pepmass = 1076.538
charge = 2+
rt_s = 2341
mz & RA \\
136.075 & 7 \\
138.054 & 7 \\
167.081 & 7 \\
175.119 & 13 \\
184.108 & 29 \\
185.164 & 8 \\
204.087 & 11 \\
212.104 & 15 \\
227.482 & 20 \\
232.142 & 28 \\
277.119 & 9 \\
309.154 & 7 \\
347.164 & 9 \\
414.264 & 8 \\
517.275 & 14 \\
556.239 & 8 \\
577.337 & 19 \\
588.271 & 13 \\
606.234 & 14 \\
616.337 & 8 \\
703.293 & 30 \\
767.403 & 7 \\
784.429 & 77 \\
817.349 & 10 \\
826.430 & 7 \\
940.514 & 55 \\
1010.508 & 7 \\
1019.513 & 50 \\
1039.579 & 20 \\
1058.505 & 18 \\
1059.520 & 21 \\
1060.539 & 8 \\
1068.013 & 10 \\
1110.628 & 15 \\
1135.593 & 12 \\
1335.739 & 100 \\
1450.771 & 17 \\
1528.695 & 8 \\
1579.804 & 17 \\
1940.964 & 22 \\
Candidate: NPPTYEDPQAVGVPAVAVDGR
How sure: 0.99
Other possibilities: none close
Modifications: none; Chemical formula: C94H146N26O32; Calculated monoisotopic mass: 2151.0596 Da; Explained intensity: 75%; Bonds covered: 15 of 20; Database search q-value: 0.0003; Protein match: Target of myb1 like 2 membrane trafficking protein (TOM1L2, A0A3Q1N3D0); Residues: 392-412; Species: Bos taurus; Stretches of unproven order: T4-Y5, P8-Q9, G12-V13, P14-A15, A17-V18
Fragment ions:
136.075 → immonium Y
175.119 → y1
184.108 → a2
212.104 → b2
232.142 → y2
309.154 → b3
347.164 → y3
517.275 → y5
556.239 → b5-NH3
616.337 → y6
703.293 → int(PPTYED)
767.403 → y8-NH3
784.429 → y8
817.349 → b7
940.514 → y10
1010.508 → y20-H2O²⁺
1019.513 → y20²⁺
1039.579 → y11
1068.013 → prec-NH3²⁺
1110.628 → y12
1335.739 → y14
1450.771 → y15
1579.804 → y16
1940.964 → y19

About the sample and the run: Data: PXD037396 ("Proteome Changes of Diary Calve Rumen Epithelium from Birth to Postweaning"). Derived from Bos taurus. Recorded for this sample: strain: Holstein; material: rumen epithelium. The proteins underwent trypsin digestion. Instrument and fragmentation method: Q Exactive HF, HCD.